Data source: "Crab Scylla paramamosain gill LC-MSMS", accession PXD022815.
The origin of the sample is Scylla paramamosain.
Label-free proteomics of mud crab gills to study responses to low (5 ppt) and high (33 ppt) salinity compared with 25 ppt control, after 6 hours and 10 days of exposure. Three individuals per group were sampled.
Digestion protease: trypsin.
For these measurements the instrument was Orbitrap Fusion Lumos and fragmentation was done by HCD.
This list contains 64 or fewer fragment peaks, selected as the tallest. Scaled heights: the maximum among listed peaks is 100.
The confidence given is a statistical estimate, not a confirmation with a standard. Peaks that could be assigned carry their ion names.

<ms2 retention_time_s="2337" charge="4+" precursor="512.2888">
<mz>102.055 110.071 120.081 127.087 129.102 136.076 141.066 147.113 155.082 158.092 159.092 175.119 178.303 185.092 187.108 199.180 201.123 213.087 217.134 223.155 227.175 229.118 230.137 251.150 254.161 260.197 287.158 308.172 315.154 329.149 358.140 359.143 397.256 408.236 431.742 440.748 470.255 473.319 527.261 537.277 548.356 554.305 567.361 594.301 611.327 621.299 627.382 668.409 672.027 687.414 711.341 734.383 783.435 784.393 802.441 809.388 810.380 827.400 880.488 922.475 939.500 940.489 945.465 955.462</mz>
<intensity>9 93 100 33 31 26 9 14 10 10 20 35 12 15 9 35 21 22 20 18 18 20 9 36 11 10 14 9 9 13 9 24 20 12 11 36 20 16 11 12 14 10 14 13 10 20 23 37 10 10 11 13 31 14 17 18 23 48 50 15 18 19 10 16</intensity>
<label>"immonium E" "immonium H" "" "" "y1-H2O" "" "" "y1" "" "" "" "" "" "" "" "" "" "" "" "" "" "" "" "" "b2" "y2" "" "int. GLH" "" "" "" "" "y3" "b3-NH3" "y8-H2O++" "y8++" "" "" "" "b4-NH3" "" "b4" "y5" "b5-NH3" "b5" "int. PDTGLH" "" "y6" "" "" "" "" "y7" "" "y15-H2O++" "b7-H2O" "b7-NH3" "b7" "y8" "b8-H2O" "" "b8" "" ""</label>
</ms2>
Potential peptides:
1. RPK(carb)EGTDLLLPDTGLHLK, probable, 90%
Molecular formula: C90H152N26O28
Calculated mass: 2045.1269 Da
Precursor mass error: -0.4 ppm
Share of listed intensity explained: 45%
Bonds covered: 12 of 17
Residues the ladder does not order: R1-P2, K3-E4, T6-D7, G14-L15